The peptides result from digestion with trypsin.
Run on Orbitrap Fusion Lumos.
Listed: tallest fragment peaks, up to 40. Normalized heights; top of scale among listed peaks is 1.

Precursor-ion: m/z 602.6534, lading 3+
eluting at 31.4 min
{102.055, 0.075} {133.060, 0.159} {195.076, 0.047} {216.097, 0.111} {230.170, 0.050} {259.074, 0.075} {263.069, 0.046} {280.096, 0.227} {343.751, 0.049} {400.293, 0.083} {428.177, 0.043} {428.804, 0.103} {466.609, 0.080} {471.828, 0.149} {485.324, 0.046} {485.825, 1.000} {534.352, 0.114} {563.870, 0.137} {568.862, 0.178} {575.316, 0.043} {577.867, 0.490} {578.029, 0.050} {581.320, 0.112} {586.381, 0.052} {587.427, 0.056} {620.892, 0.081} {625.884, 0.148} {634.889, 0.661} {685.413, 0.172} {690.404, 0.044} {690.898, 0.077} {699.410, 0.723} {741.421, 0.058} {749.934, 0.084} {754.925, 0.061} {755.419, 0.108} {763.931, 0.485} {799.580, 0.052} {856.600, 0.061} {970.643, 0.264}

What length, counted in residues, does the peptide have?
Its length is 12 residues.

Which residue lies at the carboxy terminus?
Asparagine, i.e. N.

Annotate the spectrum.
133.060 = y1+ +N | 280.096 = y2+ +M(ox) | 587.427 = b1+ +(tmt)-K(tmt) | 343.751 = b2++ +V | 799.580 = b3+ +L | 400.293 = b3++ | 856.600 = b4+ +G | 428.804 = b4++ | 970.643 = b5+ +N | 485.825 = b5++ | 534.352 = b6++ +P | 577.867 = b7++ +S | 634.889 = b8++ +N | 699.410 = b9++ +E | 763.931 = b10++ +E | 216.097 = y2-CH4SO+ | 263.069 = y2-NH3+ | 568.862 = b7-H2O++ | 625.884 = b8-H2O++ | 690.404 = b9-H2O++ | 690.898 = b9-NH3++ | 754.925 = b10-H2O++ | 755.419 = b10-NH3++ | 581.320 = precursor-CH4SO+++ | 428.177 = internal PSNE | 102.055 = imm(E) | 230.170 = whole tag

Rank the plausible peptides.
(tmt)-K(tmt)VLGNPSNEEM(ox)N
P(correct): 0.99

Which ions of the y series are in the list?
y1 and y2.

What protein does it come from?
Myosin light chain 1/3, skeletal muscle isoform (Myl1, P05977), residues 87 to 98.